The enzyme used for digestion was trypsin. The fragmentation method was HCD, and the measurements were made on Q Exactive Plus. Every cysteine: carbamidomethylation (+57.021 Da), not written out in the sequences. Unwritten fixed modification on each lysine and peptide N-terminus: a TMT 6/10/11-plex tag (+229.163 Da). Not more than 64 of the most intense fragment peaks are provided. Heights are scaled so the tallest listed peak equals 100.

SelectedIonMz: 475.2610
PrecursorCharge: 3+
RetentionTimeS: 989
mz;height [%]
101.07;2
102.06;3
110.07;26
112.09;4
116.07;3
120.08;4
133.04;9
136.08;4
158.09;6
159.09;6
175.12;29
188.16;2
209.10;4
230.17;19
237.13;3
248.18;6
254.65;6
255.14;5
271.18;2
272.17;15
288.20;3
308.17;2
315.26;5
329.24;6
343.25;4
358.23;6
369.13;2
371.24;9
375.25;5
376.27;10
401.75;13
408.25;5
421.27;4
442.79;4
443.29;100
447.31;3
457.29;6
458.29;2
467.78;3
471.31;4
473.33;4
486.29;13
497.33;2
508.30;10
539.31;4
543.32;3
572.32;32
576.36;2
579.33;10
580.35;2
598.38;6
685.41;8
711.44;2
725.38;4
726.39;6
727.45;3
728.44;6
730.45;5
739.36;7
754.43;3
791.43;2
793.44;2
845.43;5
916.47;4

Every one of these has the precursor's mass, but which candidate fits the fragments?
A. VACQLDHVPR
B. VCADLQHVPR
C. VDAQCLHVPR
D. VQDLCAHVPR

D - VQDLCAHVPR.

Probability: 0.99
Peaks accounted for:
101.07	Q immonium
110.07	H immonium
112.09	R-NH3 immonium
133.04	C(cam) immonium
158.09	y1-NH3
175.12	y1
230.17	whole tag
254.65	y4++
255.14	y2-NH3
272.17	y2
308.17	int(AHV)
329.24	b1
369.13	int(CAH)
371.24	y3
457.29	b2
508.30	y4
572.32	b3
579.33	y5
685.41	b4
739.36	y6
845.43	b5
916.47	b6